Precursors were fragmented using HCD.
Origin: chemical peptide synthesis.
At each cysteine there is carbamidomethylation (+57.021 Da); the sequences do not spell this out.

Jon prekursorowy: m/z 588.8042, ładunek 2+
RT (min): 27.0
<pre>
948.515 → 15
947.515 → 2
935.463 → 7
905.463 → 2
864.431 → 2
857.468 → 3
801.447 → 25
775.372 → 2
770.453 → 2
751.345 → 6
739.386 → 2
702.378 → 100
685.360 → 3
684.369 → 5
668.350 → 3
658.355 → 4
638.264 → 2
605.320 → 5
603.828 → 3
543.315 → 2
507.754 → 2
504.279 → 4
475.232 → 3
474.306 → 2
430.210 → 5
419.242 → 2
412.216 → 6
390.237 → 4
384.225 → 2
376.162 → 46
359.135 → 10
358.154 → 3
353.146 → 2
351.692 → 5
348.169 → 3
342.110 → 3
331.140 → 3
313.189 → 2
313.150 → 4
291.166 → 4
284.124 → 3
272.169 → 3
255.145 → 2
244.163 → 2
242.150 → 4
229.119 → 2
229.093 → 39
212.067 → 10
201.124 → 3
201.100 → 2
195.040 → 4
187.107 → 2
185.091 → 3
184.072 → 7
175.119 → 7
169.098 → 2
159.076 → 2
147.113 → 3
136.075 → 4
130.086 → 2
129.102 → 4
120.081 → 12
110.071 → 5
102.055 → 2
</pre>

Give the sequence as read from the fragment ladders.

In neutral form, the 2+ precursor at m/z 588.8042 has a mass of 1175.594 Da.

Series: y; read from: C-terminus; start: water plus a proton (19.018):
y1 147.113: +128.095 = K
y3 291.166: +144.053 = a gap that could be G + S
y4 390.237: +99.071 = V
y5 504.279: +114.042 = N
y6 605.320: +101.041 = T
y7 702.378: +97.058 = P
y8 801.447: +99.069 = V
y9 948.515: +147.068 = F
Subtract the last y ion from the whole peptide (MH+): 228.09 = a gap that could be M + P, or N + N

Start at 1.007 (a proton) and follow the b series from the N-terminus:
b2 229.093: +228.086 = a gap that could be M + P, or N + N
b3 376.162: +147.069 = F
b4 475.232: +99.070 = V

That gives (228.086 Da)FVPTNV(144.053 Da)K; these steps do not settle the rest.

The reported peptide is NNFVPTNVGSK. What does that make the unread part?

- NN: calculated 228.086, observed 228.086
- GS: calculated 144.053, observed 144.053
The peptide's calculated mass is 1175.593 Da.

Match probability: 99%
Ions assigned:
147.11 → y1 +K
291.17 → y3 +GS
390.24 → y4 +V
504.28 → y5 +N
605.32 → y6 +T
702.38 → y7 +P
351.69 → y7(2+)
801.45 → y8 +V
948.52 → y9 +F
229.09 → b2 +NN
376.16 → b3 +F
475.23 → b4 +V
129.10 → y1-18
130.09 → y1-17
684.37 → y7-18
212.07 → b2-17
358.15 → b3-18
359.14 → b3-17
201.10 → a2
348.17 → a3
313.15 → PTN internal
412.22 → VPTN internal
120.08 → imm(F)